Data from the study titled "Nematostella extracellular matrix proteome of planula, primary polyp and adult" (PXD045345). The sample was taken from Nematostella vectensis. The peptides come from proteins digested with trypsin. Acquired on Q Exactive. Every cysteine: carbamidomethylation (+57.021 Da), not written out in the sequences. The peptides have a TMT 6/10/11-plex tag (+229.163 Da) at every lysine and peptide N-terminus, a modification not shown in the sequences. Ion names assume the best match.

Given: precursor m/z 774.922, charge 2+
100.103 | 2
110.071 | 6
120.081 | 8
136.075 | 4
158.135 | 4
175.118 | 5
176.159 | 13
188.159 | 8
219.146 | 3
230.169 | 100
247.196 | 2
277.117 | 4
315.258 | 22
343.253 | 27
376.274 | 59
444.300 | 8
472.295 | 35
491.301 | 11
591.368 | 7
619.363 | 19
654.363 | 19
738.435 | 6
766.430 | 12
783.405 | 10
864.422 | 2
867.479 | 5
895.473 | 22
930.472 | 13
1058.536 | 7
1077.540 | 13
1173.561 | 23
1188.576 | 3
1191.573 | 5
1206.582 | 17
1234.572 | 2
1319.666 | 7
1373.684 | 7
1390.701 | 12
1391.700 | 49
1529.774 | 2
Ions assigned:
y1 +K 376.274
y2 +D 491.301
y3 +Y 654.363
y4 +E 783.405
y5 +F 930.472
y6 +F 1077.540
y7 +E 1206.582
b1 +I 343.253
b2 +E 472.295
b3 +F 619.363
b4 +F 766.430
b5 +E 895.473
b6 +Y 1058.536
b7 +D 1173.561
y7-H2O 1188.576
a1 315.258
a2 444.300
a3 591.368
a4 738.435
a5 867.479
int(EF) 277.117
F immonium 120.081
Y immonium 136.075
whole tag 230.169
Sequence: IEFFEYDK
Est. probability: 99%
Modified residues: only the fixed ones
Chemical formula: C69[13C]8H111N11[15N]2O20
Bonds covered: 7 of 7
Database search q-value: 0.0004
Organism: Nematostella vectensis
Neutral mass: 1547.829 Da
Order not fixed by the main ion series: none